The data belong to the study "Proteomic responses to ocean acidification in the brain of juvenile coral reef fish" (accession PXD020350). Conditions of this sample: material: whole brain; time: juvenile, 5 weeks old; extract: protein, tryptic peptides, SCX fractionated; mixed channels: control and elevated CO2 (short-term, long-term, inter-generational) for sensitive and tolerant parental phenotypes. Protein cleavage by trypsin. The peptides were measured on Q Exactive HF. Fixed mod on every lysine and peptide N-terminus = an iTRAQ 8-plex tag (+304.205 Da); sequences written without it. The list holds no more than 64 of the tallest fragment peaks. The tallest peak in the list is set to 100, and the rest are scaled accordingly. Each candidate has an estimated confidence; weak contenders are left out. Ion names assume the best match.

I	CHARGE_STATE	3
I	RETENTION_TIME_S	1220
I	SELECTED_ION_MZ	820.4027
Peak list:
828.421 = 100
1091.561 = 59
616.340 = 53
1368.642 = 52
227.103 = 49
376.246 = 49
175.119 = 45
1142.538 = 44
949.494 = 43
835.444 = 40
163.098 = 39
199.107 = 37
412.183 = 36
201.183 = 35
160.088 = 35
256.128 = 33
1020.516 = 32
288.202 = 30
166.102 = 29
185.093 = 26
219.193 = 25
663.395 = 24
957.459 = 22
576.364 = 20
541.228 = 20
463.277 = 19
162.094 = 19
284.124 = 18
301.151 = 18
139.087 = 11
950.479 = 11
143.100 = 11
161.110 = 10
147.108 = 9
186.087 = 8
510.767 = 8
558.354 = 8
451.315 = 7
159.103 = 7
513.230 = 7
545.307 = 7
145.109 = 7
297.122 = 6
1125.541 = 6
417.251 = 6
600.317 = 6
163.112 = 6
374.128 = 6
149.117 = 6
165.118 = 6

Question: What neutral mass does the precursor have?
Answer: 2458.186 Da, the result of (m/z minus 1.00728) times 3.

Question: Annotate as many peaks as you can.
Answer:
175.119: y(1)
288.202: y(2)
417.251: y(3)
545.307: y(4)
616.340: y(5)
828.421: y(7)
957.459: y(8)
1142.538: y(10)
1368.642: y(12)
376.246: b(1)
463.277: b(2)
576.364: b(3)
663.395: b(4)
835.444: b(6)
949.494: b(7)
1020.516: b(8)
1091.561: b(9)
558.354: b(3)-18
186.087: internal NA
199.107: internal PE-28
227.103: internal PE
284.124: internal PEG
374.128: internal SGDN
412.183: internal PEGQ
541.228: internal PEGQE

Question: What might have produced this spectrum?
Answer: ASLSGDNAAPEGQEPDAQELR (very high, 99%)